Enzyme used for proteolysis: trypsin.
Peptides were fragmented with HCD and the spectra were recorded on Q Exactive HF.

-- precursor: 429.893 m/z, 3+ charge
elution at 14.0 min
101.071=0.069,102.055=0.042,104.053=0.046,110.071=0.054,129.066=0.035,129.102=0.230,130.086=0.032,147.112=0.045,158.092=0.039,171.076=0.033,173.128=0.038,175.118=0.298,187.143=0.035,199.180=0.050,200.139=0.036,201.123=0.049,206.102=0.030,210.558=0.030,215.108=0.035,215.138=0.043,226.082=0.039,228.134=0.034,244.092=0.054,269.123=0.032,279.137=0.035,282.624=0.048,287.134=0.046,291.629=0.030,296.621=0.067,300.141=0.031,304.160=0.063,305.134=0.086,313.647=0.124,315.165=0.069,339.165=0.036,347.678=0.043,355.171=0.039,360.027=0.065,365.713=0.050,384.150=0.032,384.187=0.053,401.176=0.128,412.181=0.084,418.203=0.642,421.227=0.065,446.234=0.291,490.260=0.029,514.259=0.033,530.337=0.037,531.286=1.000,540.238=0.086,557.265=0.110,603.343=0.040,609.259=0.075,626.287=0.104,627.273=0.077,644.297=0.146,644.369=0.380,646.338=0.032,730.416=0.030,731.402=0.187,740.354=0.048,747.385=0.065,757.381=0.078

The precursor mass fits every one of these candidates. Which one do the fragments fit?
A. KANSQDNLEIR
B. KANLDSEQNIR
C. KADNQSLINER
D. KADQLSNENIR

Candidate C, KADNQSLINER.

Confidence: 99%
Interpreted peaks:
mz,ion
101.071,imm Q
102.055,imm E
158.092,y1-NH3
173.128,int. SL-CO
175.118,y1
200.139,b2
201.123,int. SL
206.102,b4-H2O²⁺
215.108,b4²⁺
226.082,int. NE-H2O
228.134,int. IN
244.092,int. NE
279.137,b5²⁺
287.134,y2-NH3
304.160,y2
313.647,b6-H2O²⁺
315.165,b3
401.176,y3-NH3
412.181,b4-NH3
418.203,y3
421.227,y7-H2O²⁺
514.259,y4-NH3
531.286,y4
540.238,b5-NH3
557.265,b5
626.287,b6-H2O
627.273,b6-NH3
644.297,b6
644.369,y5
731.402,y6
740.354,b7-NH3
757.381,b7